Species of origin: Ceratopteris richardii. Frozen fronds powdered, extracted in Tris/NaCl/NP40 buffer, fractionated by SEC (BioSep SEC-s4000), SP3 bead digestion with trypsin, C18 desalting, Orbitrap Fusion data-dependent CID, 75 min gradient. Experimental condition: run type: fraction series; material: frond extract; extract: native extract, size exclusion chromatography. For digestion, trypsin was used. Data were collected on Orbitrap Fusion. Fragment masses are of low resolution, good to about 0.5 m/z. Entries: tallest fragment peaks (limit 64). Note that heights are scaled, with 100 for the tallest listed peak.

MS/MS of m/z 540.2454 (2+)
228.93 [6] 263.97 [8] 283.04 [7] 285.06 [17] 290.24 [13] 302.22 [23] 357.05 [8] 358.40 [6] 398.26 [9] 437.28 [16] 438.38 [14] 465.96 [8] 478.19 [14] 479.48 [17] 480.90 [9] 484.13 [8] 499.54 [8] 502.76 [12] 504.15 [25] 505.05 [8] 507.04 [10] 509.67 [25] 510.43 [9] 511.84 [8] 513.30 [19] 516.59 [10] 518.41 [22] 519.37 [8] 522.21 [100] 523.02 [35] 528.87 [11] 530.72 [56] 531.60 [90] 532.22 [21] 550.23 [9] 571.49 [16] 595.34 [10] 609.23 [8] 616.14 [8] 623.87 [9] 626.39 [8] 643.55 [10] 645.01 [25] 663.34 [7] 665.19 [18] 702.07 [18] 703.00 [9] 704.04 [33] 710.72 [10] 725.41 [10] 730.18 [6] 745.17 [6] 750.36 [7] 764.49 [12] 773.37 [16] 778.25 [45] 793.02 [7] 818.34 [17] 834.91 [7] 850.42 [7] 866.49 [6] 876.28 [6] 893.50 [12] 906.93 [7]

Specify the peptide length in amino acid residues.
Length: 8 residues.

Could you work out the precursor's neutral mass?
Taking the proton mass 1.00728 off the m/z and then multiplying by 2 gives 1078.476 Da.

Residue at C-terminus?
It is arginine (R).

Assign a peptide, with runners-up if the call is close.
  WDLDLM[+15.9949]DR [high, 99%]

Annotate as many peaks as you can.
290.24	y2
437.28	y3
550.23	y4
893.50	y7
302.22	b2
626.39	b5-NH3
531.60	p-H2O++